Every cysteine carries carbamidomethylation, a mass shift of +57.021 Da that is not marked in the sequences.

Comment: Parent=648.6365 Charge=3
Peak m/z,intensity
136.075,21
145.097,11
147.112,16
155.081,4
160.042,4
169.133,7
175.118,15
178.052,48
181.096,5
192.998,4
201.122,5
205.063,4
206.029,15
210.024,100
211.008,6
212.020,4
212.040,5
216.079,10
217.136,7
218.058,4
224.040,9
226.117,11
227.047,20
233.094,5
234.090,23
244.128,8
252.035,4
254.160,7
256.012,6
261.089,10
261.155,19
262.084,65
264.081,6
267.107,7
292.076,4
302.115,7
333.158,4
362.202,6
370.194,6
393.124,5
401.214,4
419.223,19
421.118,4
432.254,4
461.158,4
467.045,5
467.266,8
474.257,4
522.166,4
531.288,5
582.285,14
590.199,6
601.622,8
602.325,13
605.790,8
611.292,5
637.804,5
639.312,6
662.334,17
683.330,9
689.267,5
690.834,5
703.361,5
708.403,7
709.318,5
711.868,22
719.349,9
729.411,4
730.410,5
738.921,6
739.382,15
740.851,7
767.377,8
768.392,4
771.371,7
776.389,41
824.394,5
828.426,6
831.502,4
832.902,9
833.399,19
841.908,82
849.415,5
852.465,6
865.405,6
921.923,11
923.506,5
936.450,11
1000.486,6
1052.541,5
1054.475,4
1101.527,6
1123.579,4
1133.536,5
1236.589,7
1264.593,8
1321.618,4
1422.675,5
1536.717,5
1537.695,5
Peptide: TCMEVLRENQTYGTNK
How sure: confident, 99%
Next best: -
Formula: C79H130N24O29S2; Intensity explained: 42%; Bond coverage: 13 of 15; Organism: Mus musculus
Explained peaks: 136.075: imm(Y), 147.112: y1+, 233.094: int. ME-CO, 234.090: a2+, 244.128: y2-NH3+, 261.089: int. ME, 261.155: y2+, 262.084: b2+, 264.081: int. CM-CO, 292.076: int. CM, 362.202: y3+, 393.124: b3+, 401.214: y4-H2O+, 419.223: y4+, 421.118: int. CME, 522.166: b4+, 582.285: y5+, 605.790: y10++, 662.334: y11++, 683.330: y6+, 711.868: y12++, 767.377: y13-H2O++, 776.389: y13++, 832.902: y14-H2O++, 841.908: y14++, 921.923: y15++, 1054.475: y9+

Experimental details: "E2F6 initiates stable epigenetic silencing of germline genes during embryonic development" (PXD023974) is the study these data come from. Sample origin: Mus musculus. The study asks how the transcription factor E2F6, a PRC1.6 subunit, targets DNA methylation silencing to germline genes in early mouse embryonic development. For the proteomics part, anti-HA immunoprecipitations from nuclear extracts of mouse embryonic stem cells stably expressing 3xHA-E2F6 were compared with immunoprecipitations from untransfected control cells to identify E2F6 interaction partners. Sample details: strain: E14TG2a embryonic stem cells; material: nuclear extract; genotype: 3xHA-E2F6 expressing; treatment: anti-HA immunoprecipitation. Spectrometer: Q Exactive Plus.